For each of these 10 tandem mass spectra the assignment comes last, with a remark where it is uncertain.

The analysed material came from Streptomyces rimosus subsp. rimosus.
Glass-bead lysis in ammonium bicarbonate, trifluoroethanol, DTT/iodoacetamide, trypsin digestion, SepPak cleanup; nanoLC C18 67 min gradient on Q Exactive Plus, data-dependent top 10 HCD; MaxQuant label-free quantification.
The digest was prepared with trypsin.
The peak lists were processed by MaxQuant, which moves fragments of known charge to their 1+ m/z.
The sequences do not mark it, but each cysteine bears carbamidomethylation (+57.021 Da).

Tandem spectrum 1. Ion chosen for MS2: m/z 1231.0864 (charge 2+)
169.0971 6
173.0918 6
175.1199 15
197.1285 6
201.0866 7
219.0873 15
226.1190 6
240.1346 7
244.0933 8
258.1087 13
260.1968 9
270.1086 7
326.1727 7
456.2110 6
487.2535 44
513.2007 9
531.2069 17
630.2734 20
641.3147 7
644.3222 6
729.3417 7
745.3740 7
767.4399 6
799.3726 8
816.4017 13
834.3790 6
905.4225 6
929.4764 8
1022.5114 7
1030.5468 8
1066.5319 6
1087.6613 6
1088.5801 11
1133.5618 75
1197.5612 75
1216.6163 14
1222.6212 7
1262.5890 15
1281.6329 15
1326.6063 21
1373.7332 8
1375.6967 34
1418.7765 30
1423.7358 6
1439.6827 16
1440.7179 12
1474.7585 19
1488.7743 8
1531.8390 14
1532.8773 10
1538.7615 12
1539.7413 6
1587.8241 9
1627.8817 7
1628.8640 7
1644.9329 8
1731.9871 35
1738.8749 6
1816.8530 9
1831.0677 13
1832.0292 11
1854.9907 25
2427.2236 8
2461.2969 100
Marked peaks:
  175.1199 y1
  1197.5612 y11
  1326.6063 y12
  1439.6827 y13
  1538.7615 y14
  1738.8749 y16
  1022.5114 b10
  1133.5618 y11-CH4SO
  1375.6967 y13-CH4SO
  1474.7585 y14-CH4SO
  240.1346 b3-H2O
  905.4225 b9-H2O
ID: AVSFGTCSLVLEPGASAYESLM[Oxidation]R 0.90
Elemental formula: C106H169N27O36S2 | Precursor error: -3.4 ppm | Cleavages seen: 6 of 22 | Source protein: 2-dehydro-3-deoxygluconokinase (kdgK4, A0ABY3ZB61) | Species: Streptomyces rimosus

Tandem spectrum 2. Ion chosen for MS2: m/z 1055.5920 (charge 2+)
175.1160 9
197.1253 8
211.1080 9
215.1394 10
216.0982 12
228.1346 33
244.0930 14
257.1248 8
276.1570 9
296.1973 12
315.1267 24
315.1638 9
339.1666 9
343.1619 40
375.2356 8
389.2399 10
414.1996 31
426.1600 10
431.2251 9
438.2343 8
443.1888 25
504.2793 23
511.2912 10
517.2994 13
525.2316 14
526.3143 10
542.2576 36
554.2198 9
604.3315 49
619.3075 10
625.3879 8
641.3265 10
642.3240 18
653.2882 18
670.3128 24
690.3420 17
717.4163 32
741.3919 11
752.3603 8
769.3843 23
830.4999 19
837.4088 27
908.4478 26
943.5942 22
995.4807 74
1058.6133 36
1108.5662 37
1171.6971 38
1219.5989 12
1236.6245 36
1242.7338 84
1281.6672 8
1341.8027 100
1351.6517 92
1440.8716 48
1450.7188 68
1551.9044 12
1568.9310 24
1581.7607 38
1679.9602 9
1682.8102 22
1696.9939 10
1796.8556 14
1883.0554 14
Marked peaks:
  276.1570 y2
  389.2399 y3
  517.2994 y4
  604.3315 y5
  717.4163 y6
  830.4999 y7
  1058.6133 y9
  1171.6971 y10
  1242.7338 y11
  1341.8027 y12
  1440.8716 y13
  1568.9310 y14
  1696.9939 y15
  1883.0554 y17
  228.1346 b2
  343.1619 b3
  414.1996 b4
  542.2576 b5
  670.3128 b6
  769.3843 b7
  1551.9044 y14-NH3
  1679.9602 y15-NH3
  211.1080 b2-NH3
  525.2316 b5-NH3
  653.2882 b6-NH3
  752.3603 b7-NH3
  315.1638 a3
  642.3240 a6
  741.3919 a7
  216.0982 internal SQ
  244.0930 internal QD
  257.1248 internal QQ
  443.1888 internal QDAQ
ID: VQDAQQVVALDLLLSQIEK 0.99
Elemental formula: C93H160N24O31 | Precursor error: +0.6 ppm | Cleavages seen: 15 of 18 | Source protein: Malyl-CoA lyase (mcl1, A0ABY3Z085) | Species: Streptomyces rimosus

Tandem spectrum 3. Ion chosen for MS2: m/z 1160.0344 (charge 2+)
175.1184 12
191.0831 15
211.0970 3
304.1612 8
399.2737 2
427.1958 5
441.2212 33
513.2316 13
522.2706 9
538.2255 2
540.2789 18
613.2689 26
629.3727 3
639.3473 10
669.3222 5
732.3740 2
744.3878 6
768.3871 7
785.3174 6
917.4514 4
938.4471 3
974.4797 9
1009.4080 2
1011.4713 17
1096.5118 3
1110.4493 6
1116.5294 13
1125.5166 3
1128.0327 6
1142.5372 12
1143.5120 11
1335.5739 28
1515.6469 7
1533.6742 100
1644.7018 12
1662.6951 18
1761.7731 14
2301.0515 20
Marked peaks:
  175.1184 y1
  304.1612 y2
  441.2212 y3
  613.2689 y5
  785.3174 y7
  1009.4080 y9
  1110.4493 y10
  1335.5739 y12
  1533.6742 y14
  1662.6951 y15
  1761.7731 y16
  1515.6469 y14-H2O
  1644.7018 y15-H2O
  427.1958 b6-H2O
  540.2789 b7-H2O
  639.3473 b8-H2O
  768.3871 b9-H2O
ID: GAGTGTLVEPTPQTSHGDGDHER 0.99
Elemental formula: C94H147N31O38 | Precursor error: +0.8 ppm | Cleavages seen: 11 of 22 | Source protein: DUF3039 domain-containing protein (SRIMR7_25500, A0ABY3ZAN3) | Species: Streptomyces rimosus

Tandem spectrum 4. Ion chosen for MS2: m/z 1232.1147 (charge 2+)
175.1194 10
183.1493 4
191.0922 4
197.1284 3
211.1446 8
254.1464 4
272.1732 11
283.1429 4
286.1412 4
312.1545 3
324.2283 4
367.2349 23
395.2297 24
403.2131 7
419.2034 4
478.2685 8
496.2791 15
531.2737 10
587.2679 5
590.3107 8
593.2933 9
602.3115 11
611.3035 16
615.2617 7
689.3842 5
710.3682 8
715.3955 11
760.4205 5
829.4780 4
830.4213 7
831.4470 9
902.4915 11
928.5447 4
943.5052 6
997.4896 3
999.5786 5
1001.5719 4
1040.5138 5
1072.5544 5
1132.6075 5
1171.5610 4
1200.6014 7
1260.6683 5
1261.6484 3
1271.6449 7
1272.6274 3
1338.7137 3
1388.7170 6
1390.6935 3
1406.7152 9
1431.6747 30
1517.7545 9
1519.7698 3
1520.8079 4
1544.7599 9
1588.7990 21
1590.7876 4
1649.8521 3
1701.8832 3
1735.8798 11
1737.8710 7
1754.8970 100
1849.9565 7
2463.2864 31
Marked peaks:
  829.4780 y7
  928.5447 y8
  999.5786 y9
  1406.7152 y12
  1735.8798 y15
  615.2617 b6
  1388.7170 y12-H2O
  587.2679 a6
ID: DDVDGLLSELDEYAVEQALQIK 0.90
Elemental formula: C107H171N25O41 | Precursor error: +3.4 ppm | Cleavages seen: 6 of 21 | Source protein: Electron transfer flavoprotein subunit beta (etfB, A0ABY3ZAW8) | Species: Streptomyces rimosus

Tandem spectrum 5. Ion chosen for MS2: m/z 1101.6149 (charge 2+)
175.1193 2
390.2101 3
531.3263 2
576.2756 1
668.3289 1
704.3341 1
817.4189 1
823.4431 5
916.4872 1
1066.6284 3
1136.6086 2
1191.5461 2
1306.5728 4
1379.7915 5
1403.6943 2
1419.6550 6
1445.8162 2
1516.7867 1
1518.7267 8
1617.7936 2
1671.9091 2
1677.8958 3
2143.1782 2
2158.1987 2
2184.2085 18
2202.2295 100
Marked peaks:
  175.1193 y1
  531.3263 y5
  1066.6284 y10
  1379.7915 y13
  823.4431 b7
  1136.6086 b10
  1445.8162 b13
  1671.9091 b15
  2202.2295 precursor
ID: RPLNNLDLAEPVLPEGVTVR 0.90
Elemental formula: C97H164N28O30 | Precursor error: -0.7 ppm | Cleavages seen: 5 of 19 | Source protein: Mycothiol acetyltransferase (mshD2, A0ABY3Z5N6) | Species: Streptomyces rimosus

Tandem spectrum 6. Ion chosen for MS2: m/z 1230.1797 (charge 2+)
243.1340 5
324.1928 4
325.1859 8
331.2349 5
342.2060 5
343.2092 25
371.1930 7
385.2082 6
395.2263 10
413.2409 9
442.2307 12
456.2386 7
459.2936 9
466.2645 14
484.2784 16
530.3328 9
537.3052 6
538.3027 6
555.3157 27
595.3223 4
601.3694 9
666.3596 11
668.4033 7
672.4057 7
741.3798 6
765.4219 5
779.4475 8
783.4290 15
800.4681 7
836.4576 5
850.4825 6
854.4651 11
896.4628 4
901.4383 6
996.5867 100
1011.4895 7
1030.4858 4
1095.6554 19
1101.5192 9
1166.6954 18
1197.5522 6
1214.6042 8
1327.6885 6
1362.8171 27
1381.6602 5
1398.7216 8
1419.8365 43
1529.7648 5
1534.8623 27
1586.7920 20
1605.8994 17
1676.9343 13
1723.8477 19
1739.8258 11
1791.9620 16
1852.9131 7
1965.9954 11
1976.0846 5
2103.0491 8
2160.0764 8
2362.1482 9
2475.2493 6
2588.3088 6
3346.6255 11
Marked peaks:
  331.2349 y3
  459.2936 y5
  530.3328 y6
  601.3694 y7
  672.4057 y8
  800.4681 y9
  996.5867 y11
  1095.6554 y12
  1166.6954 y13
  1362.8171 y15
  1419.8365 y16
  1534.8623 y17
  1605.8994 y18
  1676.9343 y19
  1791.9620 y20
  1976.0846 y22
  243.1340 b2
  342.2060 b3
  413.2409 b4
  484.2784 b5
  555.3157 b6
  668.4033 b7
  783.4290 b8
  854.4651 b9
  324.1928 b3-H2O
  395.2263 b4-H2O
  466.2645 b5-H2O
  537.3052 b6-H2O
  765.4219 b8-H2O
  836.4576 b9-H2O
  325.1859 internal PVQ
  371.1930 internal AALD
  538.3027 internal PVQAAA
ID: EIVAAALDAADGPVAVPVQAAAGALAK 0.99
Elemental formula: C109H183N29O35 | Precursor error: +0.7 ppm | Cleavages seen: 20 of 26 | Source protein: Soluble hydrogenase 42 kDa subunit (SRIMR7_19485, A0ABY3Z7C0) | Species: Streptomyces rimosus

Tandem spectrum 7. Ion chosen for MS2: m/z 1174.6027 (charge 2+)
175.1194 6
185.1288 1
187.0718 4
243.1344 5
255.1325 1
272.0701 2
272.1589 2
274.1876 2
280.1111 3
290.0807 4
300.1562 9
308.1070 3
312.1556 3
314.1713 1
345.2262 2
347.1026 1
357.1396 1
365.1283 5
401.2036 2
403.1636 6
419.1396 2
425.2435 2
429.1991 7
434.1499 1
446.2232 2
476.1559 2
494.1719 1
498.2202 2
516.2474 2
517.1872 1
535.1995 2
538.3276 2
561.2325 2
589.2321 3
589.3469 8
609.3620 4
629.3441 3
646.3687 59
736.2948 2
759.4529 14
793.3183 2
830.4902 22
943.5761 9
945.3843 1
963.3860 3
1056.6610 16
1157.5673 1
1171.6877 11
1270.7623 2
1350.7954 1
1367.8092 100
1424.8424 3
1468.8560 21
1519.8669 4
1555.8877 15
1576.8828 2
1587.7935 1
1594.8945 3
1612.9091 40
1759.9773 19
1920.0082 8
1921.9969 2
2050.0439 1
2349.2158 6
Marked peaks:
  175.1194 y1
  274.1876 y2
  345.2262 y3
  589.3469 y5
  646.3687 y6
  759.4529 y7
  830.4902 y8
  943.5761 y9
  1056.6610 y10
  1171.6877 y11
  1270.7623 y12
  1367.8092 y13
  1468.8560 y14
  1555.8877 y15
  1612.9091 y16
  1759.9773 y17
  1920.0082 y18
  187.0718 b2
  300.1562 b3
  429.1991 b4
  589.2321 b5
  736.2948 b6
  793.3183 b7
  629.3441 y6-NH3
  1594.8945 y16-H2O
  963.3860 b9-H2O
  272.1589 a3
  401.2036 a4
  561.2325 a5
  185.1288 internal AL
  243.1344 internal LE
  272.0701 internal EC-H2O
  280.1111 internal CF-CO
  290.0807 internal EC
  308.1070 internal CF
  312.1556 internal PVD
  314.1713 internal ALE
  365.1283 internal CFG
  403.1636 internal LEC
  425.2435 internal PVDL
  494.1719 internal ECFG
  538.3276 internal PVDLL
  609.3620 internal PVDLLA
ID: DALECFGSTPVDLLAIGPFAVR 0.99
Elemental formula: C106H166N26O32S | Precursor error: +1.1 ppm | Cleavages seen: 19 of 21 | Source protein: Decarbamoylnovobiocin carbamoyltransferase (novN, A0ABY3YVV6) | Species: Streptomyces rimosus

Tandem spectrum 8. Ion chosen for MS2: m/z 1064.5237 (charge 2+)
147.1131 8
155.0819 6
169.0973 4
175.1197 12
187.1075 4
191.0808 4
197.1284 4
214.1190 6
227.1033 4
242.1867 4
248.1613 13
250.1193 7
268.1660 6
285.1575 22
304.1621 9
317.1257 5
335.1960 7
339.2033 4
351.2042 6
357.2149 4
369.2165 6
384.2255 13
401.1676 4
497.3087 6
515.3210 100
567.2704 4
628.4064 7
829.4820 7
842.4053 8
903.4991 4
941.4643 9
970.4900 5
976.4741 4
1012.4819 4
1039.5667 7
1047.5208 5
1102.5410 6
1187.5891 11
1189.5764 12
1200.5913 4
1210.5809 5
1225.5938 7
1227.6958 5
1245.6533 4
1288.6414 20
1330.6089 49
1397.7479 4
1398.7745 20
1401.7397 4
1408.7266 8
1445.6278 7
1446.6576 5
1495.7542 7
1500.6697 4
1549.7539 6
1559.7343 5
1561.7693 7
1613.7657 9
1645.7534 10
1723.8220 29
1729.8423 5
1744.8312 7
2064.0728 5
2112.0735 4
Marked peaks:
  175.1197 y1
  304.1621 y2
  1330.6089 y14
  1445.6278 y15
  1645.7534 y17
  1744.8312 y18
  214.1190 b2
  285.1575 b3
  384.2255 b4
  357.2149 internal AVVS
ID: VNAVVSLDPEGAMAAAAAADER 0.90
Elemental formula: C88H146N26O33S | Precursor error: +2.9 ppm | Cleavages seen: 8 of 21 | Source protein: Acylamidase (aam3, A0ABY3Z1E0) | Species: Streptomyces rimosus

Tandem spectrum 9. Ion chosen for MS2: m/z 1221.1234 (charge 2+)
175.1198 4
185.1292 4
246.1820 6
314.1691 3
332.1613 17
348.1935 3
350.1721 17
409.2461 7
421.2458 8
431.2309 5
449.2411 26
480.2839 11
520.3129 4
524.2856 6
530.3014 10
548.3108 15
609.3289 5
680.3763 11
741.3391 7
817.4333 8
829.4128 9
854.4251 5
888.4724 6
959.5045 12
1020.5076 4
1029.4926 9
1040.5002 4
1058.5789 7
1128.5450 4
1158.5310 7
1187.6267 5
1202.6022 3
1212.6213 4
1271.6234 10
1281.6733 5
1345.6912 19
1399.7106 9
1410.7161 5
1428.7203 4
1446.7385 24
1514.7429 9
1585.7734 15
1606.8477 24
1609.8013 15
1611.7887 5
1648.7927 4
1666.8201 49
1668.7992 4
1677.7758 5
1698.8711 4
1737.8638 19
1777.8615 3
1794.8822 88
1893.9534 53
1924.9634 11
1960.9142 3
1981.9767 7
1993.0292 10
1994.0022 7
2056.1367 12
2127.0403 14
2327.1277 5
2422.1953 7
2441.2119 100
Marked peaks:
  175.1198 y1
  524.2856 y4
  680.3763 y6
  817.4333 y7
  888.4724 y8
  959.5045 y9
  1058.5789 y10
  1187.6267 y11
  1345.6912 y13
  1446.7385 y14
  1609.8013 y15
  1666.8201 y16
  1737.8638 y17
  1794.8822 y18
  1893.9534 y19
  1993.0292 y20
  350.1721 b3
  449.2411 b4
  548.3108 b5
  1428.7203 y14-H2O
  1777.8615 y18-NH3
  332.1613 b3-H2O
  431.2309 b4-H2O
  530.3014 b5-H2O
  421.2458 a4
  520.3129 a5
  1212.6213 precursor-NH3++
  348.1935 internal TFV
ID: TTFVVVGAGYTGTEVAAHGVTFTR 0.99
Elemental formula: C110H169N29O34 | Precursor error: -2.6 ppm | Cleavages seen: 17 of 23 | Source protein: NADH dehydrogenase (ndh, A0ABY3YU93) | Species: Streptomyces rimosus

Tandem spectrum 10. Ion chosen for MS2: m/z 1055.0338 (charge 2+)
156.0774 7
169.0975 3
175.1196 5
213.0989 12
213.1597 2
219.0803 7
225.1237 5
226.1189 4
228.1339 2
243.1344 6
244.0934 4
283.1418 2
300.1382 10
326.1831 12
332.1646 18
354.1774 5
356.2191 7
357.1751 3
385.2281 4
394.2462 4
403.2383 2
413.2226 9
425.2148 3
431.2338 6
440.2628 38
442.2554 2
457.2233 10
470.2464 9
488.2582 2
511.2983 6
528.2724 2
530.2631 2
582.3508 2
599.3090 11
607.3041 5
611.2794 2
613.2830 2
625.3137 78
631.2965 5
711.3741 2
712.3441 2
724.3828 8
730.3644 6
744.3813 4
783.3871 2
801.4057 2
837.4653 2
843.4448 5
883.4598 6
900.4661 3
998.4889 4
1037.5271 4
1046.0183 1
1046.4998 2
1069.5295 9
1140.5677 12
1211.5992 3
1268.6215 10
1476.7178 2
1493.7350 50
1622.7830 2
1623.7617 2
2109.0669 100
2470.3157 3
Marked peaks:
  175.1196 y1
  582.3508 y4
  730.3644 b7
  843.4448 b8
  900.4661 b9
  625.3137 y10-NH3++
  712.3441 b7-H2O
  1046.0183 precursor-H2O++
  2109.0669 precursor
ID: SELVAETLGEHVFDFFLR 0.55; else MPTTTPTTTPPSHRSGQRR 0.15; else another sequence or form 0.30
Different peptides fit this precursor.